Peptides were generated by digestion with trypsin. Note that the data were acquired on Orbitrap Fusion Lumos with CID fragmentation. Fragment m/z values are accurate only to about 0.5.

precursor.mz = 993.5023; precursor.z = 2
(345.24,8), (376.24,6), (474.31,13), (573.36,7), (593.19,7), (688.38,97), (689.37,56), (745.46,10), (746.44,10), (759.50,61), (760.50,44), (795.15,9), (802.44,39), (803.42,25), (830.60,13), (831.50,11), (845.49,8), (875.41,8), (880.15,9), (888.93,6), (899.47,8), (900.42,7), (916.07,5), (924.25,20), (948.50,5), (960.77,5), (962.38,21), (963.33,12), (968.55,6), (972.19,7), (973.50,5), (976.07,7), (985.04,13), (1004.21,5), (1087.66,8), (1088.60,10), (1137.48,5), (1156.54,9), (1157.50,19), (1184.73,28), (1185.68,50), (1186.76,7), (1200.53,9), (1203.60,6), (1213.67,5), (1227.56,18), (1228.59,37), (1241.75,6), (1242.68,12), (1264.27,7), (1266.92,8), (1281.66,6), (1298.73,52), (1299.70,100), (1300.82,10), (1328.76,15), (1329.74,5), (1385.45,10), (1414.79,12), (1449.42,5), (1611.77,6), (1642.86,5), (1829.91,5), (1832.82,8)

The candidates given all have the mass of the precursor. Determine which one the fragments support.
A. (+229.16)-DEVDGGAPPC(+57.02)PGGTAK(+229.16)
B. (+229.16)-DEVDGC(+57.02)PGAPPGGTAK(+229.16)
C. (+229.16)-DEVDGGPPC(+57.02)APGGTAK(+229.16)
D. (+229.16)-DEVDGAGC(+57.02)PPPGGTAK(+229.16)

C
Matches (b and y ions) = 13 for A, 11 for B, 17 for C and 10 for D.

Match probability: 0.99
Peak annotations: 376.24 is y1; 759.50 is y6; 830.60 is y7; 1087.66 is y9; 1184.73 is y10; 1241.75 is y11; 1298.73 is y12; 345.24 is b1; 474.31 is b2; 573.36 is b3; 688.38 is b4; 745.46 is b5; 802.44 is b6; 899.47 is b7; 1156.54 is b9; 1227.56 is b10; 973.50 is y8-NH3; 1281.66 is y12-NH3; 968.55 is a8; 689.37 is b4 iso1; 803.42 is b6 iso1